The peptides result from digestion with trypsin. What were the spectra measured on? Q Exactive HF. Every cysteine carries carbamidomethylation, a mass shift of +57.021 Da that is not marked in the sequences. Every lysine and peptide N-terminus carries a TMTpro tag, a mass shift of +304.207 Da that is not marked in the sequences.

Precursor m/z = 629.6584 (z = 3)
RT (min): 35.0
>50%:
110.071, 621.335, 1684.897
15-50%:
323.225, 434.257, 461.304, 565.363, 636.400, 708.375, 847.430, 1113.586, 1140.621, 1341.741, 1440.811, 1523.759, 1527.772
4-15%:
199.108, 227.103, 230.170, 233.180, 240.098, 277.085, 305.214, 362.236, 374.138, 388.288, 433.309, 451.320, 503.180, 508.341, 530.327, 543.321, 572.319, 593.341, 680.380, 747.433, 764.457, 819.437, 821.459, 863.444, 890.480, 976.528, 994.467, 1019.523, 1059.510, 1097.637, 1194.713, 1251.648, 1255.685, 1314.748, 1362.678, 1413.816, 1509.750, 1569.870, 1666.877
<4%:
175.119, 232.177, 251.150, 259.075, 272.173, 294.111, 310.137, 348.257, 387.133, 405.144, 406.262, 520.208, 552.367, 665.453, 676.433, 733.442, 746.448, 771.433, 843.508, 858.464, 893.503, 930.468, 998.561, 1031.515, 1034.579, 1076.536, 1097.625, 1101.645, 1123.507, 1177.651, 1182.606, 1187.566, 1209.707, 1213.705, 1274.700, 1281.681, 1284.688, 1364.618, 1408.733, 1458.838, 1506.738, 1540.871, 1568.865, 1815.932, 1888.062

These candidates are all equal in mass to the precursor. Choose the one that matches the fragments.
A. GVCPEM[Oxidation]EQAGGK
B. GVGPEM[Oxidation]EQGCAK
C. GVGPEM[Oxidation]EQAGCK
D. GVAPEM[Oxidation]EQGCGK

A fits best. b and y ions matched: 12 for A, 3 for B, 3 for C and 4 for D.

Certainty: firm
Ions assigned: 305.21 whole tag, 362.24 b1, 374.14 internal PEM[Oxidation], 387.13 internal CPE, 405.14 internal M[Oxidation]EQ, 433.31 a2, 451.32 y1, 461.30 b2, 503.18 internal PEM[Oxidation]E, 508.34 y2, 565.36 y3, 593.34 a3, 621.34 b3, 636.40 y4, 747.43 y5-NH3, 764.46 y5, 819.44 a5, 847.43 b5, 893.50 y6, 930.47 b6-CH4SO, 994.47 b6, 1059.51 b7-CH4SO, 1123.51 b7, 1187.57 b8-CH4SO